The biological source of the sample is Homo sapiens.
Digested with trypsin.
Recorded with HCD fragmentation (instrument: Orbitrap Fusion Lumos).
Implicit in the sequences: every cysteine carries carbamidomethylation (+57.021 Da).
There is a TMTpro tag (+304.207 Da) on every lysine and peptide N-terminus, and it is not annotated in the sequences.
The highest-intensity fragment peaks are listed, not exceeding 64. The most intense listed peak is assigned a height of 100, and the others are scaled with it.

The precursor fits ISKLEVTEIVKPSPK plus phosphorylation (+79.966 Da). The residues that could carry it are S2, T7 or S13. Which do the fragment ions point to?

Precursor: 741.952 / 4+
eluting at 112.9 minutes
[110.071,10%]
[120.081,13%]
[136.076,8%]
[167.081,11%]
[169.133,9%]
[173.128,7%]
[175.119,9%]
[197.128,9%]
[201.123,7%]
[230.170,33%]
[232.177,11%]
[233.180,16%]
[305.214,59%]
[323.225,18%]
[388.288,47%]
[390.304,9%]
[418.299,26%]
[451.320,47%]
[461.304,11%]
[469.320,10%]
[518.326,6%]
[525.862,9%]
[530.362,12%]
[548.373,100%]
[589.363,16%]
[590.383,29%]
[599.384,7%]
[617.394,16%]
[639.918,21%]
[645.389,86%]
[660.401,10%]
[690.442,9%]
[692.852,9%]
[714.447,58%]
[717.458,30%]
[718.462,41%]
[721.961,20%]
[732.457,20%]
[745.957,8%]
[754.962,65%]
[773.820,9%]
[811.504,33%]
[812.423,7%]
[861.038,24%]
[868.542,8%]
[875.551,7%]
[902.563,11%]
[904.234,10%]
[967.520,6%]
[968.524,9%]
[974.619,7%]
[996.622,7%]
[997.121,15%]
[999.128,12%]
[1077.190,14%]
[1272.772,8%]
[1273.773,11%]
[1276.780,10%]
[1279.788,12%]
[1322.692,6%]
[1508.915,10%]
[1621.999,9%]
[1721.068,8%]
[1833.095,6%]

Modification site S13, peptide ISKLEVTEIVKPS(ph)PK. The site that agrees with b(11)+++ at 718.462, b(8)++ at 754.962 and b(9)++ at 811.504 is S13 and not T7. b(11)+++ at 718.462, b(8)++ at 754.962 and b(9)++ at 811.504 can be explained by S13 but not by S2.

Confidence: confident
Peak identities:
173.128: int(VT-CO)
201.123: int(VT)
305.214: tag ion
390.304: a(1)
418.299: b(1)
451.320: y(1)
469.320: b(3)++
525.862: b(4)++
530.362: y(2)-H2O
548.373: y(2)
590.383: b(5)++
617.394: y(3)-H3PO4
639.918: b(6)++
690.442: b(7)++
714.447: y(4)-H3PO4
717.458: p-H3PO4++++
718.462: b(11)+++
745.957: b(8)-H2O++
754.962: b(8)++
811.504: b(9)++
812.423: y(4)
861.038: b(10)++
1077.190: b(11)++
1508.915: b(8)
1621.999: b(9)
1721.068: b(10)